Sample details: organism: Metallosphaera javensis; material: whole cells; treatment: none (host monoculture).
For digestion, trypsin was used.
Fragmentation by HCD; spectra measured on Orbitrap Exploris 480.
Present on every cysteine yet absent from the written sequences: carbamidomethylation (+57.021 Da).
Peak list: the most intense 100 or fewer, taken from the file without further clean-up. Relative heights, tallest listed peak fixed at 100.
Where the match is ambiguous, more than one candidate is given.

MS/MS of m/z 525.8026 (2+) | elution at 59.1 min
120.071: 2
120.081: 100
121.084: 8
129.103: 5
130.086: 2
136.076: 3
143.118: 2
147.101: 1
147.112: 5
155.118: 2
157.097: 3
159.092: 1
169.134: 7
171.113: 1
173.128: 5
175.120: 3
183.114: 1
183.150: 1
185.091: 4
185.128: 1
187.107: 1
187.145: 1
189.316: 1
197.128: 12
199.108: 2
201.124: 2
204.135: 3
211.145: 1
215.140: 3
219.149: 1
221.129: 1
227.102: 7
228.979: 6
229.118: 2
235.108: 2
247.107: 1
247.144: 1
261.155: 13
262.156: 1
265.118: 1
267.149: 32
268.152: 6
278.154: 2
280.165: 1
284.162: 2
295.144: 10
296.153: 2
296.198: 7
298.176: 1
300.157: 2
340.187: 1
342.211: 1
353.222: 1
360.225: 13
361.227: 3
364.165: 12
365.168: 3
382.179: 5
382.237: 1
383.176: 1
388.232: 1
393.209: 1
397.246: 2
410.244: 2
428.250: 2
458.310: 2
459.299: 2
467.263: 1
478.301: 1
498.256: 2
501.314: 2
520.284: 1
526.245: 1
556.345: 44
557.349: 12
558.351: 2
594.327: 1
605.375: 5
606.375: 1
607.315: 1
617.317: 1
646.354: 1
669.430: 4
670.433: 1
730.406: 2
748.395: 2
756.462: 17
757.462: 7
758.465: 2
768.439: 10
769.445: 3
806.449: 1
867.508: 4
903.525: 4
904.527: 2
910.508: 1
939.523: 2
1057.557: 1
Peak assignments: {"147.112": "y1 +K", "204.135": "y2 +G", "261.155": "y3 +G", "360.225": "y4 +V", "459.299": "y5 +V", "556.345": "y6 +P", "669.430": "y7 +I", "756.462": "y8 +S", "903.525": "y9 +F", "295.144": "b2 +FF", "382.179": "b3 +S", "129.103": "y1-H2O", "130.086": "y1-NH3", "187.107": "y2-NH3", "342.211": "y4-H2O", "364.165": "b3-H2O", "267.149": "a2", "157.097": "internal VG", "169.134": "internal PV-CO", "173.128": "internal SI-CO", "183.114": "internal SI-H2O", "183.150": "internal IP-CO", "197.128": "internal PV", "201.124": "internal SI", "211.145": "internal IP", "235.108": "internal FS", "280.165": "internal SIP-H2O", "296.198": "internal PVV", "298.176": "internal SIP", "397.246": "internal SIPV", "120.081": "imm F", "121.084": "imm F iso1", "268.152": "a2 iso1", "361.227": "y4 iso1", "365.168": "b3-H2O iso1", "557.349": "y6 iso1", "558.351": "y6 iso2", "670.433": "y7 iso1", "757.462": "y8 iso1", "758.465": "y8 iso2", "904.527": "y9 iso1"}
Rank 1: FFSIPVVGGK
Match probability: 99%
Monoisotopic mass: 1049.5910 Da; Mass error: -0.3 ppm; Share of listed intensity explained: 76%; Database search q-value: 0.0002; Neutral mass: 1049.591 Da; Order not shown by the fragments: none